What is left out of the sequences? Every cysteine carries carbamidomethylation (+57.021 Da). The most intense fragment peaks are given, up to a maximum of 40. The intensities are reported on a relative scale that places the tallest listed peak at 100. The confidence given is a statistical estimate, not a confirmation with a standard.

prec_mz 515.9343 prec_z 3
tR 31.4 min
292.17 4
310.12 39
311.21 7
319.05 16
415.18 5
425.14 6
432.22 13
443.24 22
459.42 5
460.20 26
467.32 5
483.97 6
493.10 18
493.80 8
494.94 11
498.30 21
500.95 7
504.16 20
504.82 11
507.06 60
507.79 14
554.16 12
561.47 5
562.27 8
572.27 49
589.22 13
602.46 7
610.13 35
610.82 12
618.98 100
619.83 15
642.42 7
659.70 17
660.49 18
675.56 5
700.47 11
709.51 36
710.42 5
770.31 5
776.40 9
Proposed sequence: KVDGELQTIHDYK
ID confidence: secure, 99%
Modifications: none
Bond coverage: 8 of 12
Protein: Ferredoxin-dependent glutamate synthase (NWMN_2357, A0A0H3KAF3)
Species: Staphylococcus aureus
Residues whose order the peaks leave open: G4-L6, T8-I9, Y12-K13
Annotated peaks:
- y2, 310.12
- y3, 425.14
- y4, 562.27
- y6, 776.40
- y10++, 602.46
- y11++, 659.70
- y12++, 709.51
- b6, 642.42
- b7, 770.31
- b9++, 493.10
- b10++, 561.47
- b11++, 618.98
- y2-H2O, 292.17
- b12++ or y12-H2O++, 700.47

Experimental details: The sample under study is from Staphylococcus aureus subsp. aureus str. Newman. Conditions of this sample: strain: Newman; material: cells; medium: chemically defined medium without methionine; treatment: methionine addition after methionine deprivation; dose: 10 mM methionine; time: 60 min after methionine addition; method: Orbitrap Elite, label-free. The peptides result from digestion with trypsin. Which fragmentation method? CID. Fragment masses are of low resolution, good to about 0.5 m/z.